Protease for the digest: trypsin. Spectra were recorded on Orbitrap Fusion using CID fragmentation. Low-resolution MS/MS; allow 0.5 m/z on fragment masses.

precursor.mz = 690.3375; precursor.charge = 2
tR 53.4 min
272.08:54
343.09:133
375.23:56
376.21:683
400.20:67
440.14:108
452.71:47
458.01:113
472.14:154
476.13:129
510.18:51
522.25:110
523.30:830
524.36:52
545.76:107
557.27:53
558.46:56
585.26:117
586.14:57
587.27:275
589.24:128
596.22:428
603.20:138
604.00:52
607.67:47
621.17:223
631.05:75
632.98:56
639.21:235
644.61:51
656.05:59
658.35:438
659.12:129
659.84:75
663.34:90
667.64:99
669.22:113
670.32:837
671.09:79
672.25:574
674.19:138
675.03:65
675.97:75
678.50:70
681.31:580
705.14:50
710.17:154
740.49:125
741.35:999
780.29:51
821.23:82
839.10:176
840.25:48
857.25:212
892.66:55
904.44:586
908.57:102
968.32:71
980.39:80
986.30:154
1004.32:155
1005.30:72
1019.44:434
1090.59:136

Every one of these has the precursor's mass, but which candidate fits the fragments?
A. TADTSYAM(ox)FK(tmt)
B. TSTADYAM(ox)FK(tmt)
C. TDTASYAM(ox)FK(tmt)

B = TSTADYAM(ox)FK(tmt).

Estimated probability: 99%
Identified fragments:
376.21: y1
523.30: y2
670.32: y3
741.35: y4
904.44: y5
452.71: y5(2+)
1019.44: y6
510.18: y6(2+)
1090.59: y7
545.76: y7(2+)
596.22: y8(2+)
476.13: b5
639.21: b6
710.17: b7
857.25: b8
1004.32: b9
587.27: y8-H2O(2+)
272.08: b3-H2O
343.09: b4-H2O
621.17: b6-H2O
986.30: b9-H2O
681.31: prec-H2O(2+)
524.36: y2 iso1
1005.30: b9 iso1